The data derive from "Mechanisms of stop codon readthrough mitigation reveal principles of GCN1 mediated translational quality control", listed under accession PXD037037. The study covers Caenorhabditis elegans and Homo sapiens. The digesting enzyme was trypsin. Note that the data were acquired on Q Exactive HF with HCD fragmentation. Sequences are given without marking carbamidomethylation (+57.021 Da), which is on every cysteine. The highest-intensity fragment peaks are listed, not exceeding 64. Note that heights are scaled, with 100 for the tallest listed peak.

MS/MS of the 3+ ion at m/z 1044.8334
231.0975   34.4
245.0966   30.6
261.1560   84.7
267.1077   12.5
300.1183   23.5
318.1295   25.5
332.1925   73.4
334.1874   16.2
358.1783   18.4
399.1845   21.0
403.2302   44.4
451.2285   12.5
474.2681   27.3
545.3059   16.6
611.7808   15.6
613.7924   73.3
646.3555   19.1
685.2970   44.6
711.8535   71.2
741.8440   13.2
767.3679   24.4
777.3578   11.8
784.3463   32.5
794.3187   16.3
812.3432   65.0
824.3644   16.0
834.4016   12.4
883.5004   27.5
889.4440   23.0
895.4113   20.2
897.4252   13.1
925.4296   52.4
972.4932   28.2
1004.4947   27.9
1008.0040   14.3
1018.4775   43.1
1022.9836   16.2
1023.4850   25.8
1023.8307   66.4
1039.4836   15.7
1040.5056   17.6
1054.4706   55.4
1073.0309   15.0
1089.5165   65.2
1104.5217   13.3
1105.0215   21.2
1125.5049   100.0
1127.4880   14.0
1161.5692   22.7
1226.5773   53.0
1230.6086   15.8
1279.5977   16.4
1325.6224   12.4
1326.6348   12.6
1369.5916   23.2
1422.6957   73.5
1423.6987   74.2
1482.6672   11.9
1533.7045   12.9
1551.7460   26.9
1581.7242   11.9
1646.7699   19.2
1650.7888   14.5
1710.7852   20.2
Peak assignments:
* 231.10 = b2
* 245.10 = internal-PM[+15.9949]
* 261.16 = y3
* 267.11 = internal-EH
* 300.12 = b3-H2O
* 318.13 = b3
* 332.19 = y4
* 334.19 = internal-PVH
* 358.18 = internal-PM[+15.9949]I
* 399.18 = b4-H2O
* 403.23 = y5
* 451.23 = internal-HIEA
* 474.27 = y6
* 545.31 = y7
* 611.78 = b11++
* 613.79 = y13++
* 646.36 = y8
* 685.30 = b12++
* 711.85 = y15++
* 741.84 = b13++
* 767.37 = y16-H2O++
* 784.35 = a7
* 812.34 = b7
* 889.44 = y10
* 895.41 = b16-H2O++
* 897.43 = a8
* 925.43 = b8
* 972.49 = y20-CH4SO++
* 1004.49 = y20++
* 1018.48 = y11
* 1054.47 = b9
* 1089.52 = y12
* 1104.52 = y22++
* 1105.02 = y22++ M+1
* 1125.50 = b10
* 1226.58 = y13
* 1369.59 = b12
* 1422.70 = y15
* 1423.70 = y15 M+1
* 1482.67 = b13
* 1551.75 = y16
* 1650.79 = y17
* 1710.79 = b15
Ranking: {"TESVEEHIEAPM[+15.9949]IVEPVHAENETAAAAGGK": "99%"}
Formula: C132H210N36O50S
Mass error: +2.1 ppm
Intensity explained: 80%
Cleavages seen: 21 of 29
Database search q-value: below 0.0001
Source protein: Nucleolar protein 16 (CELE_F49E2.5, A0A4V0IJD5)
Protein positions: 839-868
Organism: Caenorhabditis elegans
Order not fixed by the main ion series: T1-E2, V4-H7, P16-V17, N21-E22, G28-K30